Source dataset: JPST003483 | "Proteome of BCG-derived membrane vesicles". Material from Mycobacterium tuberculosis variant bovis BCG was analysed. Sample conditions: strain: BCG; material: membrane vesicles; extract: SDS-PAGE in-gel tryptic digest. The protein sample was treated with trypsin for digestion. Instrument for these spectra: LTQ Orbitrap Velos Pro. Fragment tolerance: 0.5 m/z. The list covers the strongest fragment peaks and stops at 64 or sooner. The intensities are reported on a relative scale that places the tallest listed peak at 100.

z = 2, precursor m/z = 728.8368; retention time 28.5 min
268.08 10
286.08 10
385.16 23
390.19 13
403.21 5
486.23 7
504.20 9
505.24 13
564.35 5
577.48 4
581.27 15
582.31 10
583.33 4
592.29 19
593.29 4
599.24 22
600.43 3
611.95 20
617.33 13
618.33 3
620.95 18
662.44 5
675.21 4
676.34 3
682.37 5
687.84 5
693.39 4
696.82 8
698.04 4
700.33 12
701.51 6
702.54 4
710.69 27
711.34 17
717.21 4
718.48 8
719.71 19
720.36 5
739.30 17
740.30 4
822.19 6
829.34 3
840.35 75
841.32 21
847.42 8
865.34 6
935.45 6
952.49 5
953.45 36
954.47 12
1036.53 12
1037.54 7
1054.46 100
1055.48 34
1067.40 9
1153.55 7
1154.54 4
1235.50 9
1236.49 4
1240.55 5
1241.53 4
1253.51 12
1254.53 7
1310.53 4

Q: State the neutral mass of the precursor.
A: With 1.00728 as the proton mass, (m/z − 1.00728) × 2 = 1455.659 Da.

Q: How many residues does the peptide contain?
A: Number of residues: 13.

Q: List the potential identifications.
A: DTSVTLTM[Oxidation]SDWGK
Est. probability: 99%
Close rivals: none close

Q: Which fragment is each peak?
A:
286.08	b3-H2O
385.16	b4-H2O
390.19	y3
403.21	b4
486.23	b5-H2O
504.20	b5
505.24	y4
577.48	y10 2+
592.29	y5
593.29	y5 iso1
599.24	b6-H2O
600.43	b6-H2O iso1
611.95	y11-H2O 2+
617.33	b6
618.33	b6 iso1
620.95	y11 2+
700.33	b7-H2O
701.51	b7-H2O iso1
718.48	b7
719.71	p-H2O 2+
739.30	y6
740.30	y6 iso1
840.35	y7
841.32	y7 iso1
847.42	b8-H2O
865.34	b8
935.45	y8-H2O
952.49	b9
953.45	y8
954.47	y8 iso1
1036.53	y9-H2O
1054.46	y9
1055.48	y9 iso1
1067.40	b10
1153.55	y10
1154.54	y10 iso1
1235.50	b11-H2O
1236.49	b11-H2O iso1
1240.55	y11
1241.53	y11 iso1
1253.51	b11
1254.53	b11 iso1
1310.53	b12

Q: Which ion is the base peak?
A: You are looking at y9 at m/z 1054.46, which corresponds to the last 9 residues (TLTMSDWGK), charge 1+.

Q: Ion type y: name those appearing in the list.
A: y3, y4, y5, y6, y7, y8, y9, y10 and y11.